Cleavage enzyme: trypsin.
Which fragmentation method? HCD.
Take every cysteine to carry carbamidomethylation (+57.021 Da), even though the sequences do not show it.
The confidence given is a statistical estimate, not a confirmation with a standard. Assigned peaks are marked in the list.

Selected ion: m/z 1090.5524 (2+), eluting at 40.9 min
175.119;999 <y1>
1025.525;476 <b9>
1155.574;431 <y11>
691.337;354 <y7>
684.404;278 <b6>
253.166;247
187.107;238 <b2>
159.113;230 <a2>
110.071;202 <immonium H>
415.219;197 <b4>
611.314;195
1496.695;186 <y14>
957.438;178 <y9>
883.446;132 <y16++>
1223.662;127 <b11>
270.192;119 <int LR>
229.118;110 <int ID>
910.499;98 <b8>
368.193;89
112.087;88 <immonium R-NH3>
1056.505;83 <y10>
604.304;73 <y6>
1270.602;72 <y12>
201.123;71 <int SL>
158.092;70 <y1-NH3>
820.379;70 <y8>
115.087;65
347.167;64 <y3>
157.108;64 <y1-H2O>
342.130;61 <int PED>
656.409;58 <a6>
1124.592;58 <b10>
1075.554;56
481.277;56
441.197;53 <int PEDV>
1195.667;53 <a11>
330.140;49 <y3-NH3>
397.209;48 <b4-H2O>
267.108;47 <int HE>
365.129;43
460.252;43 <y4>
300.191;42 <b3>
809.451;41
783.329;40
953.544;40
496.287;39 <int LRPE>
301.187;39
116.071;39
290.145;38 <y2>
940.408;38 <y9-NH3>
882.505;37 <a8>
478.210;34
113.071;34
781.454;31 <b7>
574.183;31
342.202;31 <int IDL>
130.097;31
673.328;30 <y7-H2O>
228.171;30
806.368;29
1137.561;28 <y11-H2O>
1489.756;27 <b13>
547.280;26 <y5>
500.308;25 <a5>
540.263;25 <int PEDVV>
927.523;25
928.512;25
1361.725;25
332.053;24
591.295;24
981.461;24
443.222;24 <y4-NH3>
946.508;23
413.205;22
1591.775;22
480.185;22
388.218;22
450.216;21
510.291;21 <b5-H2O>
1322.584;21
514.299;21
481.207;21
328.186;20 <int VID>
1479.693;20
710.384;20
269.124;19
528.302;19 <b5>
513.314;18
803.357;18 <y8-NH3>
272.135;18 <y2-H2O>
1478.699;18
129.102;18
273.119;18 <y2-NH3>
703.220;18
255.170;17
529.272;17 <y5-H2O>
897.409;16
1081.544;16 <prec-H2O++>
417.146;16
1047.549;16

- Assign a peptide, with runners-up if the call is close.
  SVIDLRPEDVVHESGSLGDR
Estimated probability: 99%

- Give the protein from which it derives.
  Synaptotagmin-like protein 4 (SYTL4, Q96C24), residues 274 to 293.

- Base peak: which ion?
  Peak at m/z 175.119, assigned y1: the last residue (R), charge 1+.

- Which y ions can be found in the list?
  y1, y2, y3, y4, y5, y6, y7, y8, y9, y10, y11, y12, y14 and y16.